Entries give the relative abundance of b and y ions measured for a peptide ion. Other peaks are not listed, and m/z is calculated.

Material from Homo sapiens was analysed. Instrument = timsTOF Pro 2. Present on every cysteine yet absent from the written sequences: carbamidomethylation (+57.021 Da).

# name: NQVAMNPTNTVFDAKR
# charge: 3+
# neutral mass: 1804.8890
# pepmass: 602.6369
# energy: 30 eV
mz;Relative;Ion
636.3464;100;y5
574.8066;79;y10^2+
342.1772;62;b3
374.2510;53;y3
243.1088;50;b2
631.8280;49;y11^2+
544.2548;49;b5
1051.5531;43;y9
950.5054;42;y8
697.3483;39;y12^2+
475.7563;36;y8^2+
489.2780;35;y4
1148.6058;32;y10
413.2143;31;b4
735.4148;28;y6
658.2977;19;b6
732.8668;16;y13^2+
1071.4888;14;b10
1262.6488;11;y11
836.4625;10;y7
782.4011;10;y14^2+
526.2802;5;y9^2+
1393.6892;5;y12

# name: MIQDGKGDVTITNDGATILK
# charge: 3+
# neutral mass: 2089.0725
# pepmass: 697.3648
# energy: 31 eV
mz;Relative;Ion
808.8829;100;b16^2+
801.9385;89;y16^2+
373.2809;87;y3
245.1318;85;b2
932.5048;84;y9
1146.6365;84;y11
1045.5887;80;y10
466.7560;67;y9^2+
260.1969;64;y2
523.2527;64;b10^2+
474.3286;61;y4
373.1904;57;b3
831.4570;56;y8
923.4813;46;y18^2+
545.2388;44;b5
673.3338;43;b6
472.7289;39;b9^2+
717.4141;39;y7
730.3552;39;b7
773.4278;39;y15^2+
1158.5824;38;b11
488.2173;33;b4
602.3872;25;y6
630.3187;20;b12^2+
1045.4983;20;b10
845.3822;18;b8
859.4520;18;y17^2+
980.0233;18;y19^2+
944.4506;16;b9

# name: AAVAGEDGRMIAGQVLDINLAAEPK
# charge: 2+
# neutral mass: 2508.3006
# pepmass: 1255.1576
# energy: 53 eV
mz;Relative;Ion
1367.7529;100;y13
444.2453;80;y4
244.1656;54;y2
1182.6729;48;y11
1310.7314;48;y12
499.2511;22;b6
855.4935;20;y8
1426.7107;20;b15
1654.8218;20;b17

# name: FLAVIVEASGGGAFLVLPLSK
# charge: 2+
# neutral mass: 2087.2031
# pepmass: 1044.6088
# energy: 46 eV
mz;Relative;Ion
444.2816;100;y4
1445.7998;46;y15
916.5866;46;y8
557.3657;44;y5
1544.8683;43;y16
1101.6666;38;y11
431.2653;35;b4
544.3494;30;b5
1044.5724;29;b11
332.1969;27;b3
772.4603;21;b7
643.4178;21;b6
656.4341;20;y6
987.5510;19;b10
1158.6881;13;y12
1657.9524;13;y17
769.5182;10;y7
930.5295;10;b9
1245.7201;10;y13
1316.7573;10;y14
1432.7834;10;b15
843.4975;9;b8
987.6237;9;y9
1172.6310;9;b13
1644.9359;9;b17

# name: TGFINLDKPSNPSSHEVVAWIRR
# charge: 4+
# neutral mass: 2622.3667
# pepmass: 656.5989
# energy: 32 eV
mz;Relative;Ion
583.3331;100;y9^2+
718.8915;91;y12^2+
798.3943;74;b15^2+
989.5163;67;y17^2+
1187.6055;67;b11
306.1448;55;b3
670.3651;45;y11^2+
444.3041;41;y3
819.4290;41;y14^2+
867.9553;39;y15^2+
899.5574;30;y7
1103.0798;30;y19^2+
533.2719;29;b5
775.9130;29;y13^2+
932.0028;29;y16^2+
331.2201;18;y2
626.8491;13;y10^2+

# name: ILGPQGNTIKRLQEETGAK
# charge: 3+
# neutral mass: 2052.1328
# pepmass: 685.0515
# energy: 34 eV
mz;Relative;Ion
913.9896;100;y17^2+
376.2191;90;y4
227.1754;70;b2
772.9232;62;y14^2+
839.4678;62;b15^2+
885.4789;61;y16^2+
836.9525;60;y15^2+
580.3251;51;y10^2+
1159.6429;48;y10
744.4125;39;y13^2+
505.2617;35;y5
516.2776;26;y9^2+
970.5316;24;y18^2+
762.3629;16;y7
636.8671;12;y11^2+
680.3726;12;b7
1022.5993;11;b10
1031.5480;11;y9

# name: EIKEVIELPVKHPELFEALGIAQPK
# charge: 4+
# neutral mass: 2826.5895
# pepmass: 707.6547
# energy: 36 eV
mz;Relative;Ion
599.3399;100;b5
926.5306;87;y9
1016.0617;87;b17^2+
556.3453;82;y5
613.3668;77;y6
726.4509;57;y7
371.2289;52;b3
443.2613;48;y4
797.4880;48;y8
937.5303;43;y17^2+
954.5506;43;b8
841.4666;42;b7
1051.5802;40;b18^2+
500.2715;37;b4
712.4240;17;b6
1073.5990;17;y10

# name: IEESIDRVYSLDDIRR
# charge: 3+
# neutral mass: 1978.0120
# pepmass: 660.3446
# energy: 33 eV
mz;Relative;Ion
933.4713;100;y15^2+
422.2140;96;b7^2+
674.3580;85;y5
1420.6954;64;b12
1037.5375;60;y8
559.3311;52;y4
444.3041;49;y3
568.8066;38;y9^2+
804.4286;29;y13^2+
243.1339;27;b2
874.4741;27;y7
868.9500;19;y14^2+
843.4207;15;b7
1535.7224;15;b13
646.8571;14;y10^2+
704.3706;14;y11^2+